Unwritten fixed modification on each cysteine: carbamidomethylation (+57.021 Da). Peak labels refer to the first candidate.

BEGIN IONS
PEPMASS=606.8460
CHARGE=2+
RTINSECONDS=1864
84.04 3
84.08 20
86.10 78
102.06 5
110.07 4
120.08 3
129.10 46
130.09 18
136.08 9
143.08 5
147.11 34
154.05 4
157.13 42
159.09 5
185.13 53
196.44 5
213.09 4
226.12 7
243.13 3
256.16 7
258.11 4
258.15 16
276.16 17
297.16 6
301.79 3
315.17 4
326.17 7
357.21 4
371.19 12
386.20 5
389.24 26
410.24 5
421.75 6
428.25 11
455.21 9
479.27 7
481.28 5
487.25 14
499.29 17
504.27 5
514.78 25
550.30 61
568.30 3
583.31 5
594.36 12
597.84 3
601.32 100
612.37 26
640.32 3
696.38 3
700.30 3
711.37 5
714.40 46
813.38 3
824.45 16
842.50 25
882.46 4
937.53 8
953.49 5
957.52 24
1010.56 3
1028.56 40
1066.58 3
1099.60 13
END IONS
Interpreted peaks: y5 = 601.32; imm L/I = 86.10; y10^2 = 550.30; b2 = 185.13; y6 = 714.40; y1-H2O = 129.10; a2 = 157.13; y9 = 1028.56; y1 = 147.11; y3 = 389.24; b6 = 612.37; y9^2 = 514.78; y7 = 842.50; y8 = 957.52; imm K-NH3 = 84.08; y1-NH3 = 130.09; b5 = 499.29; y2 = 276.16; b8 = 824.45; y2-H2O = 258.15; y10 = 1099.60; b6-H2O = 594.36; b4 = 371.19; internal-ADKL = 428.25; internal-PDIE = 455.21; b9 = 937.53; b3 = 256.16; internal-LPD = 326.17; y8^2 = 479.27; y7^2 = 421.75; y4 = 504.27; internal-AADK = 386.20; b5-H2O = 481.28; imm E = 102.06; y5-H2O = 583.31; internal-AA = 143.08; internal-AAD = 258.11; internal-DKL = 357.21; internal-ADK = 315.17; internal-PD = 213.09; internal-IE = 243.13; y9-H2O = 1010.56; b10 = 1066.58; imm E-H2O = 84.04; prec-H2O^2 = 597.84
Leading candidate: IAADKLPDIEK
Posterior probability: 99%
Modifications: none; Chemical formula: C54H93N13O18; Theoretical neutral mass: 1211.6762 Da; Share of listed intensity explained: 90%; Source protein: Non-repetitive nucleoporin (SMACR_01145, A0A8S8ZP08); Observed mass: 1211.677 Da; Order not shown by the fragments: none

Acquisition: The analysed material came from Sordaria macrospora. Conditions of this sample: strain: R19027 (wild type); genotype: wild type; genome: PRJNA391581; material: mycelium; time: 7 days; medium: BMM liquid medium; method: trypsin digestion, pH 8. Proteolysis: trypsin.